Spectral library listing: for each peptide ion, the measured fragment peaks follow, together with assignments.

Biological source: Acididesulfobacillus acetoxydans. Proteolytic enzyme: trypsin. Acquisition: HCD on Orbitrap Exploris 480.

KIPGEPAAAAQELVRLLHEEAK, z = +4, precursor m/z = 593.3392
115.087=9% "internal-AA-CO"
120.081=6%
129.103=100% "y(1)-H2O"
141.103=7% "internal-PA-CO"
143.082=6% "internal-AA"
147.114=6% "y(1)"
155.082=15% "internal-PG"
169.099=10% "internal-PA"
183.151=11% "internal-IP-CO"
197.167=6%
211.146=8% "internal-IP"
218.151=12% "y(2)"
242.187=14% "b(2)"
274.189=10%
284.126=52% "internal-PGE"
311.683=10% "b(6)^2"
347.197=12% "y(3)"
367.199=8%
382.720=12% "b(8)^2"
418.240=6% "b(9)^2"
452.217=10% "internal-PGEPA"
476.239=9% "y(4)"
483.273=10%
497.312=7% "a(5)"
508.284=8% "b(5)-NH3"
512.959=7%
523.253=13% "internal-PGEPAA"
525.305=47% "b(5)"
536.305=9% "y(14)^3"
547.826=8% "y(9)^2"
604.366=15% "y(10)^2"
610.340=6%
613.297=14% "y(5)"
616.014=24% "y(17)^3"
616.345=34% "y(17)^3 isotope"
651.366=8%
659.864=13%
668.885=32% "y(11)^2"
677.880=11%
693.395=27% "b(7)"
695.390=11%
704.384=8%
710.388=50% "y(20)^3"
723.910=7% "y(12)-H2O^2"
724.403=18% "y(12)-NH3^2"
727.410=6%
730.900=7%
732.916=44% "y(12)^2"
759.924=6% "y(13)-NH3^2"
764.439=20% "b(8)"
766.427=6% "b(15)^2"
768.435=63% "y(13)^2"
795.440=6% "y(14)-NH3^2"
798.441=9%
803.953=64% "y(14)^2"
830.968=6% "y(15)-NH3^2"
835.479=12% "b(9)"
836.471=7%
839.472=63% "y(7)"
874.995=24% "y(16)^2"
915.006=8% "y(17)-NH3^2"
923.519=61% "y(17)^2"
1016.545=12% "y(19)^2"
1017.049=20% "y(19)^2 isotope"
Confidence: 0.99